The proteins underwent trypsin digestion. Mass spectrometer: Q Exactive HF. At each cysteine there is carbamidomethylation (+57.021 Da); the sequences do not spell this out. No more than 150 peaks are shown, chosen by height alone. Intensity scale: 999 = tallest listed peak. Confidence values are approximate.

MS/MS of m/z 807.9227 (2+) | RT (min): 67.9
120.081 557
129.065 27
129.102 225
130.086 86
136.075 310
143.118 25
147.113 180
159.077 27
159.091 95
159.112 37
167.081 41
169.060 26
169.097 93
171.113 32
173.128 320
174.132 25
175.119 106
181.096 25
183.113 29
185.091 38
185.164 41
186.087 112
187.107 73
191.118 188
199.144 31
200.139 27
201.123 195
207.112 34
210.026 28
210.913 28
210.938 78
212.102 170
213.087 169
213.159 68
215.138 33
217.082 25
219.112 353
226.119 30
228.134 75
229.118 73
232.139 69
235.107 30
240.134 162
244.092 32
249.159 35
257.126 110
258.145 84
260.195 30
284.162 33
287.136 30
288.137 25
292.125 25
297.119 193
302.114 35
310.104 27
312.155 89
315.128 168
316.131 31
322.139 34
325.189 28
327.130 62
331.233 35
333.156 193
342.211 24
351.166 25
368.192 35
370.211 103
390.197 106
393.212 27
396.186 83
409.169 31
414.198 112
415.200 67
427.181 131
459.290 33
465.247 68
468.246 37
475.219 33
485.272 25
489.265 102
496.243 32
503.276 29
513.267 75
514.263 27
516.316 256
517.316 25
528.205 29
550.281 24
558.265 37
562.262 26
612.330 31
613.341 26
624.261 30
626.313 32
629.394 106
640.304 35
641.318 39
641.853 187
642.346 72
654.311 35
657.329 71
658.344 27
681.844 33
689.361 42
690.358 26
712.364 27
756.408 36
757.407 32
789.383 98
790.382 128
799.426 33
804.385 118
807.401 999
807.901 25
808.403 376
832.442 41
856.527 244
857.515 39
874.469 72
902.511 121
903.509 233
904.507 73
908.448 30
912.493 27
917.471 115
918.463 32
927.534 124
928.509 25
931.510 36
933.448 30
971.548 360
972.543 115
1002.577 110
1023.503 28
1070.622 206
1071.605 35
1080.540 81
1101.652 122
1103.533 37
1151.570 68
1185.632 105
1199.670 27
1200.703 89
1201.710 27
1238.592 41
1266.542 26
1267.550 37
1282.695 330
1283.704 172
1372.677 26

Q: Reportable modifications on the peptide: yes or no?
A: Nope.

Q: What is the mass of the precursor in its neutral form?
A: Evaluating 2 × (m/z − 1.00728) gives 1613.831 Da.

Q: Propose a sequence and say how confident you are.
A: FANPDVDGGLIGGAALK [high, 99%]

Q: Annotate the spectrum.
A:
- 120.081: immonium F
- 129.102: y1-18
- 130.086: y1-17
- 147.113: y1
- 186.087: internal-GGA
- 191.118: a2
- 219.112: b2
- 228.134: internal-GGL
- 257.126: internal-GGAA
- 260.195: y2
- 312.155: internal-PDV
- 327.130: internal-NPD
- 331.233: y3
- 333.156: b3
- 427.181: internal-PDVD
- 459.290: y5
- 516.316: y6
- 517.316: y6+i
- 528.205: b5-17
- 629.394: y7
- 641.853: y14^2
- 799.426: prec-17^2
- 856.527: y10
- 971.548: y11
- 972.543: y11+i
- 1070.622: y12
- 1185.632: y13
- 1282.695: y14
- 1283.704: y14+i